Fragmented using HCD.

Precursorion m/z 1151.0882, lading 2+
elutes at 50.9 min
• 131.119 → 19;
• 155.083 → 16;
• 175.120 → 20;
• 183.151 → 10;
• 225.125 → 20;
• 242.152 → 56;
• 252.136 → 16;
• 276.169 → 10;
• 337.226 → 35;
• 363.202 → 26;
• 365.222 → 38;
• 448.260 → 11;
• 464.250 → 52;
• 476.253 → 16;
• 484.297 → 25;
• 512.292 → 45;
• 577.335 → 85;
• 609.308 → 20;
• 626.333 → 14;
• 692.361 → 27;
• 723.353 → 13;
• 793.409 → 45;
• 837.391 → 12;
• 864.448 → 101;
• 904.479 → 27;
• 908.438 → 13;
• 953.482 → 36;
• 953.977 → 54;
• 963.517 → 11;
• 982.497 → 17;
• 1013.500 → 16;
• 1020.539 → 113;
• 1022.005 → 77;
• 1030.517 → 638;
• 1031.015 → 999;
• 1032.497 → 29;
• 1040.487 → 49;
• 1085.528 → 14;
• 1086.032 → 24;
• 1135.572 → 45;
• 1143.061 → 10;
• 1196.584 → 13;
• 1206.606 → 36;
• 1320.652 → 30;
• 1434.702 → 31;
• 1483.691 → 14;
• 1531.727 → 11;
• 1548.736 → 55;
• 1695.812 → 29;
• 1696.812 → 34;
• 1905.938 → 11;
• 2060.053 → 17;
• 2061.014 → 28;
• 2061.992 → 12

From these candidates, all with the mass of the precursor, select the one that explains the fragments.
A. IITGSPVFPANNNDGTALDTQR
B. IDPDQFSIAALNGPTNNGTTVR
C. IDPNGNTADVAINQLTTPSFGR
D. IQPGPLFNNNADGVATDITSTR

IQPGPLFNNNADGVATDITSTR, option D.

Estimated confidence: 99%
Assigned peaks:
ion	m/z
int(PG)	155.08
y1	175.12
b2-NH3	225.13
b2	242.15
int(PGP)	252.14
y2	276.17
y3	363.20
int(PGPL)	365.22
y4	464.25
b5-NH3	476.25
int(PGPLF)	512.29
y5	577.34
int(PGPLFN)	626.33
y6	692.36
y7	793.41
y8	864.45
y18^2	953.48
y18^2+i	953.98
y9	963.52
y10	1020.54
y20-NH3^2	1022.01
y20^2	1030.52
y20^2+i	1031.02
y21-H2O^2	1085.53
y21-NH3^2	1086.03
y11	1135.57
y12	1206.61
y13	1320.65
y14	1434.70
y15-NH3	1531.73
y15	1548.74
y16	1695.81
y16+i	1696.81
y18	1905.94